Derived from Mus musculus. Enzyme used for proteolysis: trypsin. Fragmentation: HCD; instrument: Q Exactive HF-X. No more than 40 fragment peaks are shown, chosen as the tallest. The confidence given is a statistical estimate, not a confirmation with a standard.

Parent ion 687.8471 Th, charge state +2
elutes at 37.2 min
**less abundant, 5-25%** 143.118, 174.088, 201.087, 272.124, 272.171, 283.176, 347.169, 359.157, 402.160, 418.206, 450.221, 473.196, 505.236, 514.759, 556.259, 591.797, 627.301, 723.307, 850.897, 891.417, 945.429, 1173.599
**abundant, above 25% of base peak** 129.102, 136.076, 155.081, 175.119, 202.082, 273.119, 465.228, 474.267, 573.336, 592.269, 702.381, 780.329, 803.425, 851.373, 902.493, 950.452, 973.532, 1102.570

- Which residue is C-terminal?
  Arginine, symbol R.

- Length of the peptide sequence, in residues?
  A total of 13 residues.

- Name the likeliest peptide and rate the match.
  1. NSAEAVTEVPTTR: very strong, 99%

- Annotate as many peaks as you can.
  175.119 [y1+], 474.267 [y4+], 573.336 [y5+], 702.381 [y6+], 803.425 [y7+], 902.493 [y8+], 973.532 [y9+], 1102.570 [y10+], 202.082 [b2+], 273.119 [b3+], 402.160 [b4+], 473.196 [b5+], 174.088 [a2+], 201.087 [internal-AE], 272.124 [internal-AEA], 359.157 [internal-SAEA]